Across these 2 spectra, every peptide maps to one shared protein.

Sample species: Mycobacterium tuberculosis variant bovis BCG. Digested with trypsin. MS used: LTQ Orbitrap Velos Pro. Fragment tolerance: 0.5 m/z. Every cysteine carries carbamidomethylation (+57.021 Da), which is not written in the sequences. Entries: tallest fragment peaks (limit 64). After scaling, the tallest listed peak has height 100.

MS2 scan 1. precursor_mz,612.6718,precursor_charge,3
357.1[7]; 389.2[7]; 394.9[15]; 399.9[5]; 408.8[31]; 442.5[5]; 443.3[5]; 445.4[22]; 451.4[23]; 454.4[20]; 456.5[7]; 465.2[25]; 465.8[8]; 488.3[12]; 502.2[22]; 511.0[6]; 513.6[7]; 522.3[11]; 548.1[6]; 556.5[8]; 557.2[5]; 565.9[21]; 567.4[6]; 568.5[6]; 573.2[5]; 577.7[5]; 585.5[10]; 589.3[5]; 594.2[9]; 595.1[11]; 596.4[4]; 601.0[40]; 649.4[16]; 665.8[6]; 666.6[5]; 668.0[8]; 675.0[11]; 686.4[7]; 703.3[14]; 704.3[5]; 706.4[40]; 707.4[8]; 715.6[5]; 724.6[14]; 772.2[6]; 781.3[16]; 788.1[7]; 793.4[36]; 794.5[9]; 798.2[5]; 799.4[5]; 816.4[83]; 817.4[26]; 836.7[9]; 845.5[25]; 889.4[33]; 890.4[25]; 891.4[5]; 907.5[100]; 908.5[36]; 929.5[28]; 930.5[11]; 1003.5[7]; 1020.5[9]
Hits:
- DKMLTNLINSGFILEK [firm, 99%]
Fragment assignments:
357.1[7] [b3-H2O]; 389.2[7] [y3]; 394.9[15] [unknown]; 399.9[5] [unknown]; 408.8[31] [b7 2+]; 442.5[5] [unknown]; 443.3[5] [unknown]; 445.4[22] [y8-H2O 2+]; 451.4[23] [unknown]; 454.4[20] [y8 2+]; 456.5[7] [unknown]; 465.2[25] [b8 2+]; 465.8[8] [unknown]; 488.3[12] [b4]; 502.2[22] [unknown]; 511.0[6] [y9 2+]; 513.6[7] [unknown]; 522.3[11] [b9 2+]; 548.1[6] [unknown]; 556.5[8] [unknown]; 557.2[5] [unknown]; 565.9[21] [b10 2+]; 567.4[6] [y10 2+]; 568.5[6] [unknown]; 573.2[5] [unknown]; 577.7[5] [unknown]; 585.5[10] [b11-H2O 2+]; 589.3[5] [b5]; 594.2[9] [b11 2+]; 595.1[11] [unknown]; 596.4[4] [unknown]; 601.0[40] [unknown]; 649.4[16] [y5]; 665.8[6] [unknown]; 666.6[5] [unknown]; 668.0[8] [b12 2+]; 675.0[11] [y12 2+]; 686.4[7] [b6-NH3]; 703.3[14] [b6]; 704.3[5] [b6 13C]; 706.4[40] [y6]; 707.4[8] [y6 13C]; 715.6[5] [unknown]; 724.6[14] [b13 2+]; 772.2[6] [unknown]; 781.3[16] [b14 2+]; 788.1[7] [unknown]; 793.4[36] [y7]; 794.5[9] [y7 13C]; 798.2[5] [unknown]; 799.4[5] [unknown]; 816.4[83] [b7]; 817.4[26] [b7 13C]; 836.7[9] [unknown]; 845.5[25] [b15 2+]; 889.4[33] [unknown]; 890.4[25] [unknown]; 891.4[5] [unknown]; 907.5[100] [y8]; 908.5[36] [y8 13C]; 929.5[28] [b8]; 930.5[11] [b8 13C]; 1003.5[7] [y9-NH3]; 1020.5[9] [y9]

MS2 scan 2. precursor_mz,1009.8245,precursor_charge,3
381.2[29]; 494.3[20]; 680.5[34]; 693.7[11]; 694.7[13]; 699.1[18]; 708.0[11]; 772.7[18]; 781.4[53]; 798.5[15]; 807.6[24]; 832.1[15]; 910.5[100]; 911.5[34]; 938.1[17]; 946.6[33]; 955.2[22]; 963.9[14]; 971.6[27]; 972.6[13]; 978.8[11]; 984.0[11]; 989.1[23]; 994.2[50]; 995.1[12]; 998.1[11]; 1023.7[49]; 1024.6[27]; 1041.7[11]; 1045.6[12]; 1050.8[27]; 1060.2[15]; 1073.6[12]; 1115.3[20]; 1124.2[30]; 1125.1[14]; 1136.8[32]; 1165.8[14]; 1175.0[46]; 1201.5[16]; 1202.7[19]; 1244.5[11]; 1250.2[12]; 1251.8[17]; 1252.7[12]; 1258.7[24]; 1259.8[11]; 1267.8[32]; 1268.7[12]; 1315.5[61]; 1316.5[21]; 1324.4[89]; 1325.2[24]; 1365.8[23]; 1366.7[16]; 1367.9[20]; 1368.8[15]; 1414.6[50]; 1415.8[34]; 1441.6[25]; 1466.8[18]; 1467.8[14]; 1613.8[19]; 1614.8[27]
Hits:
- LEADHEYLTEGGVFTNDLIETWISFK [firm, 99%]
Fragment assignments:
381.2[29] [y3]; 494.3[20] [y4]; 680.5[34] [y5]; 693.7[11] [unknown]; 694.7[13] [unknown]; 699.1[18] [b13-H2O 2+]; 708.0[11] [b13 2+]; 772.7[18] [b14-H2O 2+]; 781.4[53] [y6]; 798.5[15] [unknown]; 807.6[24] [y13 2+]; 832.1[15] [b15 2+]; 910.5[100] [y7]; 911.5[34] [y7 13C]; 938.1[17] [unknown]; 946.6[33] [b17 2+]; 955.2[22] [unknown]; 963.9[14] [unknown]; 971.6[27] [b8]; 972.6[13] [b8 13C]; 978.8[11] [y17 2+]; 984.0[11] [unknown]; 989.1[23] [unknown]; 994.2[50] [b18-H2O 2+]; 995.1[12] [unknown]; 998.1[11] [unknown]; 1023.7[49] [y8]; 1024.6[27] [y8 13C]; 1041.7[11] [unknown]; 1045.6[12] [unknown]; 1050.8[27] [b19-H2O 2+]; 1060.2[15] [unknown]; 1073.6[12] [unknown]; 1115.3[20] [b20-H2O 2+]; 1124.2[30] [b20 2+]; 1125.1[14] [unknown]; 1136.8[32] [y9]; 1165.8[14] [b21-H2O 2+]; 1175.0[46] [b21 2+]; 1201.5[16] [b10]; 1202.7[19] [unknown]; 1244.5[11] [unknown]; 1250.2[12] [unknown]; 1251.8[17] [y10]; 1252.7[12] [y10 13C]; 1258.7[24] [b11 or b22-H2O 2+]; 1259.8[11] [unknown]; 1267.8[32] [b22 2+]; 1268.7[12] [unknown]; 1315.5[61] [b12 or b23-H2O 2+]; 1316.5[21] [unknown]; 1324.4[89] [b23 2+]; 1325.2[24] [unknown]; 1365.8[23] [y11]; 1366.7[16] [y11 13C]; 1367.9[20] [b24 2+]; 1368.8[15] [unknown]; 1414.6[50] [b13]; 1415.8[34] [b13 13C]; 1441.6[25] [b25 2+]; 1466.8[18] [y12]; 1467.8[14] [y12 13C]; 1613.8[19] [y13]; 1614.8[27] [unknown]

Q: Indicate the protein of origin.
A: Glutamine synthetase (glnA1, P9WN39).

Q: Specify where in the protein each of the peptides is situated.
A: DKMLTNLINSGFILEK (200-215), LEADHEYLTEGGVFTNDLIETWISFK (430-455).

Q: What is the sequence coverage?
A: The coverage comes to 42 of 478 residues, or 9%.